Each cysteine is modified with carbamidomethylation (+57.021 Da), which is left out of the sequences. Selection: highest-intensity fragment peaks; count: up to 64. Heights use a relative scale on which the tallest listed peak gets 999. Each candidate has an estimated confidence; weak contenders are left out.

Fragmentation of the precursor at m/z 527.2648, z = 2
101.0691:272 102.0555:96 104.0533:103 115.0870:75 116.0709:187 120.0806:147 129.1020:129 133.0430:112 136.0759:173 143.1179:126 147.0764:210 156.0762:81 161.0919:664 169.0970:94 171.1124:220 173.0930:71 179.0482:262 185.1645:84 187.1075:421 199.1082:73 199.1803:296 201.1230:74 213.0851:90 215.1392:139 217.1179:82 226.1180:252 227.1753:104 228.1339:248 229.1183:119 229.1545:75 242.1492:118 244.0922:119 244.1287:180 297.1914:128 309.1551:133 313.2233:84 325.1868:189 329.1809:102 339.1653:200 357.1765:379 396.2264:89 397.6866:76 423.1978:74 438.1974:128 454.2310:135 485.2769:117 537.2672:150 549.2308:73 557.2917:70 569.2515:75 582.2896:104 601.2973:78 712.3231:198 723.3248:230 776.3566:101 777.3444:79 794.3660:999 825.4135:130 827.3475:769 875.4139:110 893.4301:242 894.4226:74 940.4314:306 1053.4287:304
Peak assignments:
y2	161.0919
a2	201.1230
int. PGA	226.1180
int. GAV	228.1339
b2	229.1183
y3-H2O	242.1492
int. PGAV	325.1868
a3	329.1809
b3-H2O	339.1653
b3	357.1765
int. PGAVA	396.2264
int. QPDP	438.1974
b4	454.2310
y6	485.2769
int. PDPGAV	537.2672
b5	569.2515
y7-H2O	582.2896
b7	723.3248
b8-H2O	776.3566
b8-NH3	777.3444
b8	794.3660
y9	825.4135
b9-H2O	875.4139
b9	893.4301
y10	940.4314
Best hit: LDQPDPGAVAA (confidence 99%)
Modifications: none
Precursor mass error: +1.1 ppm
Share of listed intensity explained: 47%
Backbone bonds with an ion: 8 of 10
From protein: Triokinase/FMN cyclase (Tkfc, Q8VC30)
Residues: 552-562
Organism: Mus musculus
Measured neutral mass: 1052.515 Da

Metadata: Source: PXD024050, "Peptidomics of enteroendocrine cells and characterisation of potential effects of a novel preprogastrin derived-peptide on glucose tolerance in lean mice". Sampled organism(s): Mus musculus. Proteolytic digestion was not part of the sample preparation. MS used: Q Exactive.